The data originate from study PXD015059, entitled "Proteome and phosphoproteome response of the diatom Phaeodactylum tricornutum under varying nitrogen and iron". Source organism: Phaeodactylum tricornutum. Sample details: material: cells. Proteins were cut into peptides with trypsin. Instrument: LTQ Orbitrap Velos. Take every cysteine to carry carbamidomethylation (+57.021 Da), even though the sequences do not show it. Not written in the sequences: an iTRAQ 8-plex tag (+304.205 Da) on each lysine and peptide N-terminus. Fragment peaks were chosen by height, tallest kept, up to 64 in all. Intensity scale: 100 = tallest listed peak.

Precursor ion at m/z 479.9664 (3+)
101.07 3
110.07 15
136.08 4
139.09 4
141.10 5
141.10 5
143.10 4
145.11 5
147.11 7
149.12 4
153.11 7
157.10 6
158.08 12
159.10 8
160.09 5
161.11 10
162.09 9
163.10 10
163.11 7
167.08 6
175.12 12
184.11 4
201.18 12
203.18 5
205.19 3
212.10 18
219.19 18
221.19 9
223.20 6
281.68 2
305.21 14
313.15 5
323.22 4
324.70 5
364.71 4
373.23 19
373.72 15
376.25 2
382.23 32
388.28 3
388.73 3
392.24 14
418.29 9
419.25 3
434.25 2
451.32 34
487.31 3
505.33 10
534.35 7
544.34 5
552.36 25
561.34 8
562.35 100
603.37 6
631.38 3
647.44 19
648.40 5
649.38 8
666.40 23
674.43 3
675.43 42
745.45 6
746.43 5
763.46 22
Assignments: y1 451.32 | y2 552.36 | y3 666.40 | y4 763.46 | y4 2+ 382.23 | b1 392.24 | b2 505.33 | b3 562.35 | b4 675.43 | y3-H2O 648.40 | y3-NH3 649.38 | y3-H2O 2+ 324.70 | y4-H2O 745.45 | y4-NH3 746.43 | y4-H2O 2+ 373.23 | y4-NH3 2+ 373.72 | b2-H2O 487.31 | b3-H2O 544.34 | a3 534.35 | a4 647.44 | int PN-CO 184.11 | int PN 212.10 | int PNT 313.15 | whole tag 305.21
Top candidate: SLGIPNTK
Probability: 99%
Elemental formula: C50[13C]14H112N16[15N]2O18
Monoisotopic mass: 1436.8812 Da
Intensity explained: 64%
Bond coverage: 7 of 7
Protein match: Splicing factor SF3a60 /Prp9 subunit C-terminal domain-containing protein (PTTT1_LOCUS458, A0A8J9RXF5)
Location: 32-39
Protein's organism: Phaeodactylum tricornutum
Neutral mass: 1436.877 Da